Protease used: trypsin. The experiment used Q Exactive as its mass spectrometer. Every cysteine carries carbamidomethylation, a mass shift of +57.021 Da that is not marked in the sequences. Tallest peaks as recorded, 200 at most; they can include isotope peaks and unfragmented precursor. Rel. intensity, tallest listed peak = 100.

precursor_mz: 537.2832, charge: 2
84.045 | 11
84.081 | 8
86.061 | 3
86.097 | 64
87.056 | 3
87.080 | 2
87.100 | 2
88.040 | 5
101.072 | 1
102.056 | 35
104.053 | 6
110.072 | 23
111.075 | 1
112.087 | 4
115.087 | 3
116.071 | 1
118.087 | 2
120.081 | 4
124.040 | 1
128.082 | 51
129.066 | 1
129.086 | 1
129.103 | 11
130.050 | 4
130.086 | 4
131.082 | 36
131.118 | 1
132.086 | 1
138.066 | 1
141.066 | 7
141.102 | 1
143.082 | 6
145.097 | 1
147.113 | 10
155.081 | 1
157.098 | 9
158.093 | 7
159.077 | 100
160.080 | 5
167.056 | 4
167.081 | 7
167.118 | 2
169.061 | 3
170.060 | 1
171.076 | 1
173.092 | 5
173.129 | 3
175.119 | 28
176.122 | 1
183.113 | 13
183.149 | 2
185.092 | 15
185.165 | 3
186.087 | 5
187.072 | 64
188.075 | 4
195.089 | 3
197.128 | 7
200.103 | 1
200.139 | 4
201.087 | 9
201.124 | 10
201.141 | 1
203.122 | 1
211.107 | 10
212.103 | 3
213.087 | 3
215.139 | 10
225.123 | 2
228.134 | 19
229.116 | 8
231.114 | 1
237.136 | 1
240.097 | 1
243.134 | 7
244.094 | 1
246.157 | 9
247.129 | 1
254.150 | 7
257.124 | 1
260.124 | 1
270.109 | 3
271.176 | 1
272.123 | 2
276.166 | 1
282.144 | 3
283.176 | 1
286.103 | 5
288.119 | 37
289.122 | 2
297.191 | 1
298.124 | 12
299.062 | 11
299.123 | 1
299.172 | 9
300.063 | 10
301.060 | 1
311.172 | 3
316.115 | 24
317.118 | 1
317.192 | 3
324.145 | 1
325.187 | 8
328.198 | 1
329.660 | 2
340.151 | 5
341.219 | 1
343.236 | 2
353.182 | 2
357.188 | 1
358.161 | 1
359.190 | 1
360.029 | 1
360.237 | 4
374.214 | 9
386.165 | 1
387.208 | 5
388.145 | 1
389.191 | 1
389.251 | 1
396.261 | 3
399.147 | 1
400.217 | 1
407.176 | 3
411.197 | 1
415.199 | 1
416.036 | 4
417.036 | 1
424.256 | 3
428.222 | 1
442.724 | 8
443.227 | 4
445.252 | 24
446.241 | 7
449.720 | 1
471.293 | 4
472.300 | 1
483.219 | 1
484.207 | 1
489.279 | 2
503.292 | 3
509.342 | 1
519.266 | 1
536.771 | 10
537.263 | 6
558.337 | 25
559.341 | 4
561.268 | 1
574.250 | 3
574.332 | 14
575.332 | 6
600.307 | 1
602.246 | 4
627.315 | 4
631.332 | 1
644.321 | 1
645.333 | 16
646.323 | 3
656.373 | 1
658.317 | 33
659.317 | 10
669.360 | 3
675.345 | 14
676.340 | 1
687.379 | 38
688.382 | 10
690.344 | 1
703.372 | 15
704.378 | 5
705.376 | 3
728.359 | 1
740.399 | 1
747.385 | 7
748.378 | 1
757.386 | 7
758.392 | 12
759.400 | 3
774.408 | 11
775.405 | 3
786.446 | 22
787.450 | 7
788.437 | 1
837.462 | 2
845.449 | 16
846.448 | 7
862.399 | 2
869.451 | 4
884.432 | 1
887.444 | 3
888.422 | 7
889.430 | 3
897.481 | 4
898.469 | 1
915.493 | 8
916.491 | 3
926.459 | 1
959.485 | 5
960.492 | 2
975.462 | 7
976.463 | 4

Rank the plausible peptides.
SAEVELAQAR - 0.99

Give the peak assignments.
  159.077 b2+
  86.097 L/I immonium
  687.379 y6+
  288.119 b3+
  131.082 a2+
  102.056 E immonium
  175.119 y1+
  558.337 y5+
  445.252 y4+
  786.446 y7+
  84.045 E-H2O immonium
  688.382 y6+ M+1
  374.214 y3+
  246.157 y2+
  915.493 y8+
  787.450 y7+ M+1
  141.066 b2-H2O+
  158.093 y1-NH3+
  340.151 int EVE-H2O
  160.080 b2+ M+1
  112.087 R-NH3 immonium
  559.341 y5+ M+1
  897.481 y8-H2O+
  270.109 b3-H2O+
  916.491 y8+ M+1
  289.122 b3+ M+1
  87.100 L/I immonium M+1
  428.222 y4-NH3+
  176.122 y1+ M+1
  898.469 y8-NH3+
  101.072 Q immonium
  260.124 a3+
  358.161 int EVE
  132.086 a2+ M+1
  357.188 y3-NH3+

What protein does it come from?
Lipopolysaccharide biosynthesis (Pden_0846, A1B0B4), residues 248 to 257.